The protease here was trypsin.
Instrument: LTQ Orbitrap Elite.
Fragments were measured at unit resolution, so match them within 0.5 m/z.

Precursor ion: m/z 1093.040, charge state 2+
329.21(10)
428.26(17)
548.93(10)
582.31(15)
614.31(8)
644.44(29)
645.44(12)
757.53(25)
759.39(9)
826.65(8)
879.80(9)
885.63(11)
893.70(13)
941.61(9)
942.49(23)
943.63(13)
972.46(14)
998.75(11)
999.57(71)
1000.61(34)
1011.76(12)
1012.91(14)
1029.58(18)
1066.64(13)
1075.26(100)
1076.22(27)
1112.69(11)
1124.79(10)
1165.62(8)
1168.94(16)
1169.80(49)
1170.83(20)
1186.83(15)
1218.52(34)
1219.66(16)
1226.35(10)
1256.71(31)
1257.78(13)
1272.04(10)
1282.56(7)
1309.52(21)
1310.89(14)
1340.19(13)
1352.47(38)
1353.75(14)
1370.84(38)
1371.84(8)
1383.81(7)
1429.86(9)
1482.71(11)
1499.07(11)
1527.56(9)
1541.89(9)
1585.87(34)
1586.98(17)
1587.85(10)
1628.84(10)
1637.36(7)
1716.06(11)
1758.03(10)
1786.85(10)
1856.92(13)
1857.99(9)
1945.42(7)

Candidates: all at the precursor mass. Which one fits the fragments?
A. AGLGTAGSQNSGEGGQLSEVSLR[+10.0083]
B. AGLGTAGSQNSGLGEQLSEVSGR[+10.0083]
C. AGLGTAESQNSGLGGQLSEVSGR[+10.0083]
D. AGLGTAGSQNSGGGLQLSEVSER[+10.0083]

(C)

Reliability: 0.99
Peak labels:
y10 999.57
y12 1169.80
y14 1370.84
y10 iso1 1000.61
y16 1585.87
y13 1256.71
y6 644.44
y7 757.53
y9 942.49
y12 iso1 1170.83
y16 iso1 1586.98
y4 428.26
b7-H2O 582.31
y14-NH3 1353.75
y18++ 893.70
b20 1856.92
y13 iso1 1257.78
y9 iso1 943.63
y6 iso1 645.44
y8 885.63
y11 1112.69
b19 1758.03
b18 1628.84
y3 329.21
b17 1541.89
b20 iso1 1857.99
y14 iso1 1371.84
b15-H2O 1282.56